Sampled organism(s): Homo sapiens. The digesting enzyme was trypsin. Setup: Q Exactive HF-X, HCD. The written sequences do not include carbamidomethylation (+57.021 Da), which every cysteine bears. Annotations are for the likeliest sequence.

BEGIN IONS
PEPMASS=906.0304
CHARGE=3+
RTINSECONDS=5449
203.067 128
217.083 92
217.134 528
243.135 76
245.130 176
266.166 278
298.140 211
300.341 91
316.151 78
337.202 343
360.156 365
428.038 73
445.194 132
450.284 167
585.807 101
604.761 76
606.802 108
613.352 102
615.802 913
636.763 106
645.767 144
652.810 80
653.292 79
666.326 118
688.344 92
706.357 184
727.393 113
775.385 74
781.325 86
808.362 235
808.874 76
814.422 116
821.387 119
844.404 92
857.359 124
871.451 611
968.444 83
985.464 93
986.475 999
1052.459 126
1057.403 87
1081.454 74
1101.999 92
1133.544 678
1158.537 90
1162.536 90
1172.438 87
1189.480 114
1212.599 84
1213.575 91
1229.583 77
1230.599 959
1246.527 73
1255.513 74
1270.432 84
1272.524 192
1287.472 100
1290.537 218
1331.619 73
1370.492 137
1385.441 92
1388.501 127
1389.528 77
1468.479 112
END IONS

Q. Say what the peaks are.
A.
266.166,y(2)+ +DK[Label:2H(4)]
337.202,y(3)+ +A
450.284,y(4)+ +L
613.352,y(5)+ +Y
727.393,y(6)+ +N
814.422,y(7)+ +S
871.451,y(8)+ +G
986.475,y(9)+ +D
1133.544,y(10)+ +F
1230.599,y(11)+ +P
615.802,y(11)++
666.326,y(12)++ +T
203.067,b(2)+ +DS
316.151,b(3)+ +L
445.194,b(4)+ +E
706.357,b(6)+ +K[Label:2H(4)]E
1385.441,b(11)+
217.134,y(4)-NH3++
1213.575,y(11)-NH3+
606.802,y(11)-H2O++
298.140,b(3)-H2O+
688.344,b(6)-H2O+
775.385,b(7)-H3PO4+
1057.403,b(9)-H3PO4+
1172.438,b(10)-H3PO4+
1388.501,b(12)-H3PO4+
1468.479,b(12)-H2O+
217.083,internal DT
243.135,internal LE
245.130,internal PF
360.156,internal PFD

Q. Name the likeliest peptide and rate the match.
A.
1. DSLEK[Label:2H(4)]ES[Phospho]S[Phospho]DDDTPFDGSNYLADK[Label:2H(4)] (prob. 99%)

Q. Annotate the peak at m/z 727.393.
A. mz=727.393; ion=y(6)+; description=the last 6 residues (NYLADK), charge 1+

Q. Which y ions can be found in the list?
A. y2, y3, y4, y5, y6, y7, y8, y9, y10, y11 and y12.

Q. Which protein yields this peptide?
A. C-myc promoter-binding protein (DENND4A, Q7Z401), residues 1092 to 1114.

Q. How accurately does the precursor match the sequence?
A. +3.4 ppm, based on a calculated m/z of 906.0273.